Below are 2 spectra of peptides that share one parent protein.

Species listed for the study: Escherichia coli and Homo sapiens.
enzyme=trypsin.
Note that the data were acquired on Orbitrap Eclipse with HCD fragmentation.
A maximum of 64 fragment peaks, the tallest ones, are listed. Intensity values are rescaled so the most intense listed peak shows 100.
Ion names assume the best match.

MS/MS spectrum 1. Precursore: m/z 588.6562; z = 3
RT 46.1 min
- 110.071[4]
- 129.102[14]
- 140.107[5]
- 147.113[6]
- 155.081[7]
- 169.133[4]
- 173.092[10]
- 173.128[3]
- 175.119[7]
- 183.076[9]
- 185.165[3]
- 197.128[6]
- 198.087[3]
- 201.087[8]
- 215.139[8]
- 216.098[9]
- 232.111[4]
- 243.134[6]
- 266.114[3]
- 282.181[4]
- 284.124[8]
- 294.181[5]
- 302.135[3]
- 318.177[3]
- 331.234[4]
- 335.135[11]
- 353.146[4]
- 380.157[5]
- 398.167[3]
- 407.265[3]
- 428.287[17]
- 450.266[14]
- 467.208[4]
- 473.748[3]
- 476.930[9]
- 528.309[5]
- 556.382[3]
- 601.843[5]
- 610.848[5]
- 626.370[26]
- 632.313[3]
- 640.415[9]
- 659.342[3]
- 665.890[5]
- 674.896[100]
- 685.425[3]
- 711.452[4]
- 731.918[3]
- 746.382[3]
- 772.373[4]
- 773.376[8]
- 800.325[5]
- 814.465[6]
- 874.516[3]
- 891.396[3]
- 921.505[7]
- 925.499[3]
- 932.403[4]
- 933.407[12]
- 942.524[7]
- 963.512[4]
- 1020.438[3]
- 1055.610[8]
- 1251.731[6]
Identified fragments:
- y1-18, 129.10
- y1, 147.11
- PV-28 internal, 169.13
- a2, 173.09
- b2-18, 183.08
- PV internal, 197.13
- TN-18 internal, 198.09
- b2, 201.09
- TN internal, 216.10
- PK(prop) internal, 282.18
- b3-18, 284.12
- PPV internal, 294.18
- b3, 302.14
- y2, 331.23
- b4-18, 398.17
- PPVI internal, 407.27
- y3, 428.29
- y8^2, 528.31
- y4, 556.38
- y10^2, 626.37
- y11-18^2, 665.89
- y11^2, 674.90
- y5, 685.43
- y12^2, 731.92
- y6, 814.47
- y7-17, 925.50
- y7, 942.52
- y8, 1055.61
- y10, 1251.73
Candidates:
* EATNPPVIQEEKPK(prop)K (prob. 0.90)

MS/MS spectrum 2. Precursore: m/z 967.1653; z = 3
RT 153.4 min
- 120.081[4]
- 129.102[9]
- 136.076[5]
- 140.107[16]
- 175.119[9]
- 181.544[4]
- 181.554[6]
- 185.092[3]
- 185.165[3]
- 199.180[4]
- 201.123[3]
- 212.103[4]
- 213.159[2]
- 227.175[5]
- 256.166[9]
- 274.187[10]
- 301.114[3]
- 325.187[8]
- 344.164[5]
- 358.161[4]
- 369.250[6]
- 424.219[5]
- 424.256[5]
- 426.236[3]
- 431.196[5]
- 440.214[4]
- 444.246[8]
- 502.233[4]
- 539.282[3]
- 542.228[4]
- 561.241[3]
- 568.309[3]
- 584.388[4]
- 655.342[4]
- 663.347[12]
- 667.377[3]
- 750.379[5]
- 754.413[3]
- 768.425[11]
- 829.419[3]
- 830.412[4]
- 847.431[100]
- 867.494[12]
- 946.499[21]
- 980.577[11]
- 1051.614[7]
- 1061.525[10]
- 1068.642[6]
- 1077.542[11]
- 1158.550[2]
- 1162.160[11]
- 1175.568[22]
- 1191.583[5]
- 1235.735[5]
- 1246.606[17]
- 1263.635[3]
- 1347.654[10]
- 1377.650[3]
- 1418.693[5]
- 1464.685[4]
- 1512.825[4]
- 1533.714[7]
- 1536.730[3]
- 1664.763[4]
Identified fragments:
- immonium Y, 136.08
- y1, 175.12
- PS internal, 185.09
- IV-28 internal, 185.17
- b2, 201.12
- PN internal, 212.10
- IV internal, 213.16
- AK(prop) internal, 256.17
- y2, 274.19
- AND internal, 301.11
- PNI internal, 325.19
- IAK(prop) internal, 369.25
- y7^2, 424.22
- PNIV internal, 424.26
- b4-18, 426.24
- K(prop)MD internal, 431.20
- DPNI internal, 440.21
- b4, 444.25
- AK(prop)MD internal, 502.23
- b6, 655.34
- y5, 663.35
- y6, 750.38
- b7, 768.43
- y7-18, 829.42
- y7-17, 830.41
- y7, 847.43
- b8, 867.49
- y8, 946.50
- b9, 980.58
- b10, 1051.61
- y9, 1061.53
- y10-17, 1158.55
- y10, 1175.57
- b11, 1235.74
- y11, 1246.61
- y12, 1347.65
- y13, 1418.69
- y14, 1533.71
- y15, 1664.76
Candidates:
* LSKDPNIVIAK(prop)MDATANDVPSPYEVR (prob. 0.90)

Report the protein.
Protein disulfide-isomerase A3 (PDIA3, P30101, Homo sapiens).

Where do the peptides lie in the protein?
LSKDPNIVIAKMDATANDVPSPYEVR (423-448), EATNPPVIQEEKPKK (483-497).

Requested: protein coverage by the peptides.
The covered part amounts to 41 of 505 residues (8%).